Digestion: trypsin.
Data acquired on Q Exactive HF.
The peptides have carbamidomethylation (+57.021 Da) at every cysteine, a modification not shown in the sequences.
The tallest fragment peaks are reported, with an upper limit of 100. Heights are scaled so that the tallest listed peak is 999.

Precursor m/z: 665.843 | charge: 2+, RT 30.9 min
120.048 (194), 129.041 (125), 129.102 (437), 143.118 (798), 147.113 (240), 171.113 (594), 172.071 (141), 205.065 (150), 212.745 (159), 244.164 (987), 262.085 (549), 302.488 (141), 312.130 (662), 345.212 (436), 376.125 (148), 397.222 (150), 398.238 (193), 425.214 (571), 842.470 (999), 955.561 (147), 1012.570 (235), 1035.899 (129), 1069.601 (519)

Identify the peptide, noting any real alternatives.
GGM[+15.9949]GGLGNAALATPK (0.99)

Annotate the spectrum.
y(1)-H2O 129.10
internal-GL-CO 143.12
y(1) 147.11
internal-GL 171.11
internal-GN 172.07
internal-GM[+15.9949] 205.07
y(2) 244.16
b(3) 262.09
b(5)-CH4SO 312.13
y(3) 345.21
b(5) 376.13
y(4)-H2O 398.24
b(6)-CH4SO 425.21
y(9) 842.47
y(10) 955.56
y(11) 1012.57
y(12) 1069.60

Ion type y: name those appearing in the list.
y1, y2, y3, y9, y10, y11 and y12.